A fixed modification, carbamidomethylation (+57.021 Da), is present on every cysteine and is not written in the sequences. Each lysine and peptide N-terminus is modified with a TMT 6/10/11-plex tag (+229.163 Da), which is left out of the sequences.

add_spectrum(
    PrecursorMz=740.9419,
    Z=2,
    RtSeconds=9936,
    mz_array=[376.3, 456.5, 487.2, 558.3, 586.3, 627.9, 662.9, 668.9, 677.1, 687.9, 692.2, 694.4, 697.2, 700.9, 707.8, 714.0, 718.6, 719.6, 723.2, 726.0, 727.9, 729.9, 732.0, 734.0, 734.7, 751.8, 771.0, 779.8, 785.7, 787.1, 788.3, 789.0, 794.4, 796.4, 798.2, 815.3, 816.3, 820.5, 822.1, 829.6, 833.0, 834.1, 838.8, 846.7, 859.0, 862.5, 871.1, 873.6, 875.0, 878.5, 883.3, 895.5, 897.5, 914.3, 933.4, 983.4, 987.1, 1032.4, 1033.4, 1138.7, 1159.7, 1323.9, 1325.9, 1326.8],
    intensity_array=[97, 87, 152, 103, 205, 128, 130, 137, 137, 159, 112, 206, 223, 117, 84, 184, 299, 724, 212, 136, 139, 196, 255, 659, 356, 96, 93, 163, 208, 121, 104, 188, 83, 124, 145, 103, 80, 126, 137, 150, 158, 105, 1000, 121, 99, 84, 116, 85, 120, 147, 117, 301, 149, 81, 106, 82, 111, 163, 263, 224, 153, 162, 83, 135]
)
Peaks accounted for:
mz,ion
487.2,b3
558.3,a4
586.3,b4
732.0,precursor-H2O²⁺
895.5,y7
933.4,b7
1138.7,y10
1159.7,b9
Assignment: LGSVPYSLLFR
Confidence: fairly high, 90%
Precursor mass error: +2.7 ppm
Bonds covered: 5 of 10

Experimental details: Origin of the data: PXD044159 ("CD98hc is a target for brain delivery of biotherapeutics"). The material is from Homo sapiens. The proteins underwent trypsin digestion. Fragment spectra were generated by CID and measured on Orbitrap Fusion. Low-resolution MS/MS; allow 0.5 m/z on fragment masses.